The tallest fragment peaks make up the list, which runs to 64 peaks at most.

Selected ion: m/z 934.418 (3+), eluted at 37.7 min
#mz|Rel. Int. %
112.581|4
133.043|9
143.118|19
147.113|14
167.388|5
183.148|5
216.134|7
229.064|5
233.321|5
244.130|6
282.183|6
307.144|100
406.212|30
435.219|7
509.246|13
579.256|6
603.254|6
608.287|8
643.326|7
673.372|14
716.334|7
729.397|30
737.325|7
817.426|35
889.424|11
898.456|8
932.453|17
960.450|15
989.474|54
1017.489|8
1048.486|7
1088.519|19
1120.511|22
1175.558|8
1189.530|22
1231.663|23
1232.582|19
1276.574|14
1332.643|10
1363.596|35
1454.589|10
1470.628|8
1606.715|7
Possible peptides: {"(cam)-IKDAMIC(cam)AGASGVSSC(cam)M(ox)GDSGGPLVC(cam)K": "50%", "IK(cam)DAMIC(cam)AGASGVSSC(cam)M(ox)GDSGGPLVC(cam)K": "20%"}
Same sequence; the site is what is uncertain.
What each peak is (top candidate): {"imm. C(cam)": 133.043, "a1": 143.118, "y1": 147.113, "int(KD-28)": 216.134, "int(KD)": 244.130, "b2-17": 282.183, "y2": 307.144, "y3": 406.212, "b9(2+)": 509.246, "y6": 673.372, "b6": 729.397, "y8": 817.426, "b7": 889.424, "y9": 932.453, "y10": 989.474, "b9": 1017.489, "b10": 1088.519, "b11": 1175.558, "b12": 1232.582}

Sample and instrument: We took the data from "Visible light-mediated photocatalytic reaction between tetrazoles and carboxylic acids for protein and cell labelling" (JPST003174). Digestion was done with trypsin. Spectra were acquired by HCD fragmentation.